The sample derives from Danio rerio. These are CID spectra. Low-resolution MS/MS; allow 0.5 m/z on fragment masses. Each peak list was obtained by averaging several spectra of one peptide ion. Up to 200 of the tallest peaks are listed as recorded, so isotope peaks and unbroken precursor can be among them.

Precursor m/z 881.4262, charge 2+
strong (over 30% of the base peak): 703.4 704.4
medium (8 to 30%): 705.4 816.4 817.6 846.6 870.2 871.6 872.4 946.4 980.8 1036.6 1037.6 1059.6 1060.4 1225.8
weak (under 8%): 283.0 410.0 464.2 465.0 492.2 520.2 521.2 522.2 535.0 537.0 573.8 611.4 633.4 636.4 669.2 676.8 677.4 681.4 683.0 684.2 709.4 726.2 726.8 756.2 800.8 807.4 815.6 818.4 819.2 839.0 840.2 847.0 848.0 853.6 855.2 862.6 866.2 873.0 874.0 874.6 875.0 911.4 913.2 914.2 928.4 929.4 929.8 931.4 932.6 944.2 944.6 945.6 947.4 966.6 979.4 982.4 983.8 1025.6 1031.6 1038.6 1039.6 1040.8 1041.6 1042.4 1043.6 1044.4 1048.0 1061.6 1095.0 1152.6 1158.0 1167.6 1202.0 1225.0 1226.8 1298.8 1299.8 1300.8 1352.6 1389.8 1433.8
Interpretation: YFVQGMGYIPAAGMTR (confidence 0.99)
Formula: C80H120N20O21S2 | Bond coverage: 6 of 15 | Residues whose order the peaks leave open: Y1-V3, Q4-G5, G7-Y8, P10-A12, G13-R16
Peak labels:
464.2 y4
703.4 y7
816.4 y8
1036.6 y10
1167.6 y11
1352.6 y13
946.4 b8
1059.6 b9
1433.8 y14-H2O
520.2 b4-H2O
521.2 b4-NH3
709.4 b6-NH3
928.4 b8-H2O
929.4 b8-NH3
1041.6 b9-H2O
1042.4 b9-NH3
283.0 a2
872.4 precursor-H2O^2
704.4 y7 13C
817.6 y8 13C
947.4 b8 13C
1037.6 y10 13C
1060.4 b9 13C